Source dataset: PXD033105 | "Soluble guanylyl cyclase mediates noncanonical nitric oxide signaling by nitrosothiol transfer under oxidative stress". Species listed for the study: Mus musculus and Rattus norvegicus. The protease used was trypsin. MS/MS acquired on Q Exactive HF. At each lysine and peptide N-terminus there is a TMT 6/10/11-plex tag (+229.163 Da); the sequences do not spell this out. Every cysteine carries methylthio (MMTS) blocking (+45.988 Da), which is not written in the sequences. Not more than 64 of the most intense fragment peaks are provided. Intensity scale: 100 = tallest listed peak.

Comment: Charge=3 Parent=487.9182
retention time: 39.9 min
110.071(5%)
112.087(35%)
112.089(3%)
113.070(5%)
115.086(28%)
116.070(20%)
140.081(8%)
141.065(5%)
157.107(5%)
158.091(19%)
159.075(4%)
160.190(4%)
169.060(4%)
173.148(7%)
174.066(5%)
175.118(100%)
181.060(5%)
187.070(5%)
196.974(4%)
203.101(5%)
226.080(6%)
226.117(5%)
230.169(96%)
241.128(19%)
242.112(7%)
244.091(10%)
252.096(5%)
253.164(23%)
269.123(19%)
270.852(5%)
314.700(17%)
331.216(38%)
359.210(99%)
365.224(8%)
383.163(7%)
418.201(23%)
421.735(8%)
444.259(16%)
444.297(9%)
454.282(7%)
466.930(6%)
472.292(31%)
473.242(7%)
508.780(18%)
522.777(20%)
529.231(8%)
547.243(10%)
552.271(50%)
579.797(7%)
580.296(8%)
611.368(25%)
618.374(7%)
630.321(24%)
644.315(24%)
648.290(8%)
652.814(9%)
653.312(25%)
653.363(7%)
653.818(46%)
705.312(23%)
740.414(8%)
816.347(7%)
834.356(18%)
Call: ELREGTENER
Certainty: 99%
Calculated monoisotopic mass: 1460.7422 Da
Precursor mass error: -6.5 ppm
Matched intensity: 66%
Cleavages seen: 9 of 9
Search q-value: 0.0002
Observed mass: 1460.733 Da
Order taken from the database: none
Explained peaks:
110.071(5%) (?)
112.087(35%) (Imm-R-17)
112.089(3%) (?)
113.070(5%) (?)
115.086(28%) (?)
116.070(20%) (?)
140.081(8%) (?)
141.065(5%) (int. GT-18)
157.107(5%) (y1-18)
158.091(19%) (y1-17)
159.075(4%) (int. GT)
160.190(4%) (?)
169.060(4%) (int. EG-18)
173.148(7%) (?)
174.066(5%) (?)
175.118(100%) (y1)
181.060(5%) (?)
187.070(5%) (int. EG)
196.974(4%) (?)
203.101(5%) (?)
226.080(6%) (int. EN-18)
226.117(5%) (?)
230.169(96%) (intact tag)
241.128(19%) (?)
242.112(7%) (?)
244.091(10%) (int. EN)
252.096(5%) (?)
253.164(23%) (?)
269.123(19%) (?)
270.852(5%) (?)
314.700(17%) (b3^2)
331.216(38%) (a1)
359.210(99%) (b1)
365.224(8%) (?)
383.163(7%) (?)
418.201(23%) (y3)
421.735(8%) (?)
444.259(16%) (?)
444.297(9%) (a2)
454.282(7%) (b2-18)
466.930(6%) (?)
472.292(31%) (b2)
473.242(7%) (?)
508.780(18%) (?)
522.777(20%) (b7^2)
529.231(8%) (y4-18)
547.243(10%) (y4)
552.271(50%) (y9^2)
579.797(7%) (b8^2)
580.296(8%) (b8^2 iso1)
611.368(25%) (b3-17)
618.374(7%) (?)
630.321(24%) (?)
644.315(24%) (b9^2)
648.290(8%) (y5)
652.814(9%) (?)
653.312(25%) (?)
653.363(7%) (?)
653.818(46%) (?)
705.312(23%) (y6)
740.414(8%) (b4-17)
816.347(7%) (y7-18)
834.356(18%) (y7)